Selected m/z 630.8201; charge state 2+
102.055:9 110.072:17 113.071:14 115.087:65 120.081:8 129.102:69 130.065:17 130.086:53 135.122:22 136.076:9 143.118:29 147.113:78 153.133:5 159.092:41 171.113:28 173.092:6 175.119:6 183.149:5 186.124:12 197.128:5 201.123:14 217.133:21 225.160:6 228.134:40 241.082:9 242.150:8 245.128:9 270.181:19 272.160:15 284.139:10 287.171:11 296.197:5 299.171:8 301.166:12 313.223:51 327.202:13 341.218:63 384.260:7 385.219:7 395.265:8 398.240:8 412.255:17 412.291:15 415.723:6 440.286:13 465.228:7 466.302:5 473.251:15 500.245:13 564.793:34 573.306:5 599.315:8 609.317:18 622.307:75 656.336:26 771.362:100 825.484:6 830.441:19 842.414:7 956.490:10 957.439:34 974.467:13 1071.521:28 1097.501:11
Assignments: y1 +K = 147.11, y9^2 = 573.31, b3 +DLR = 385.22, b4 +D = 500.25, b5 +V = 599.32, b6 +G = 656.34, b7 +D = 771.36, b8 +W = 957.44, y1-H2O = 129.10, y1-NH3 = 130.09, y2-NH3 = 287.17, y3-NH3 = 473.25, y9-NH3^2 = 564.79, b9-NH3 = 1097.50, a2 = 201.12, p-NH3^2 = 622.31, W immonium = 159.09
Candidate peptides:
* DLRDVGDWR(cit)K, very likely
Modifications: citrullination on R9 | Chemical formula: C54H85N17O18 | Theoretical neutral mass: 1259.6258 Da | Precursor mass error: -0.2 ppm | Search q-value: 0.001 | Protein's organism: Mus musculus | Precursor neutral mass: 1259.626 Da | Residues whose order the peaks leave open: L2-R3

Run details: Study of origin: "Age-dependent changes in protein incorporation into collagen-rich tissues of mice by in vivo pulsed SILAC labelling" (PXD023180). The sample originates from Mus musculus. The sample: treatment: pulsed SILAC heavy lysine diet. The peptides result from digestion with trypsin. Method used for fragmentation: HCD.